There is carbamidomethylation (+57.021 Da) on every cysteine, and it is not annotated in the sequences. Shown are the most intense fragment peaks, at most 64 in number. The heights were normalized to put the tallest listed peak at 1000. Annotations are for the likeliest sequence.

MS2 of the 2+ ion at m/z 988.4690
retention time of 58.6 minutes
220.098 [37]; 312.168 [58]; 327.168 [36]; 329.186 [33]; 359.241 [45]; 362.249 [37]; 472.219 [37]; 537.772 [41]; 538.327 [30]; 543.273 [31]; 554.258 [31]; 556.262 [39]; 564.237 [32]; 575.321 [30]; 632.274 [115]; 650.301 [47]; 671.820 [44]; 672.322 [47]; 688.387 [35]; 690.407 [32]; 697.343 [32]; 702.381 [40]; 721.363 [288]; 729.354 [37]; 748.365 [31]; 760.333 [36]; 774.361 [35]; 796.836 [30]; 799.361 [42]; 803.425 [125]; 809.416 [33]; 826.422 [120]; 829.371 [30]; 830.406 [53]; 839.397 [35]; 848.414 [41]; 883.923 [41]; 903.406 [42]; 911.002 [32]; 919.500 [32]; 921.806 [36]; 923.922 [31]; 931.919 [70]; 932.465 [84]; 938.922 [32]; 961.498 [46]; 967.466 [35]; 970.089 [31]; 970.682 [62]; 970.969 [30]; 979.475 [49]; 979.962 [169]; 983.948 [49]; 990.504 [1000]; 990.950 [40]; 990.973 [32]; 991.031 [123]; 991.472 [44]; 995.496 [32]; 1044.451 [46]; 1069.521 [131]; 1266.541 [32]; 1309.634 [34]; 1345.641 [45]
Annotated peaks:
y(3)	359.241
y(5)	575.321
y(6)	688.387
y(7)	803.425
y(8)	932.465
y(9)	1069.521
y(15)++	903.406
y(16)++	931.919
b(6)	632.274
b(7)	760.333
b(9)	1044.451
y(14)-NH3++	829.371
precursor-H2O++	979.475
precursor-NH3++	979.962
Best candidate: LGMQSDQFHEDLTDIAR
Confidence in the match: almost certain
PTMs: none | Monoisotopic mass: 1974.9105 Da | Error: +6.5 ppm | Share of listed intensity explained: 24% | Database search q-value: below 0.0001 | Measured neutral mass: 1974.923 Da | Order taken from the database: M3-D6, T13-D14, I15-R17

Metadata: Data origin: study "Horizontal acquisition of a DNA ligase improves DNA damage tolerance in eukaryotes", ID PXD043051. Sample species: Adineta vaga. Conditions of this sample: material: whole animal soluble protein extract. Protein digestion was performed with trypsin. The measurements were made on timsTOF Pro.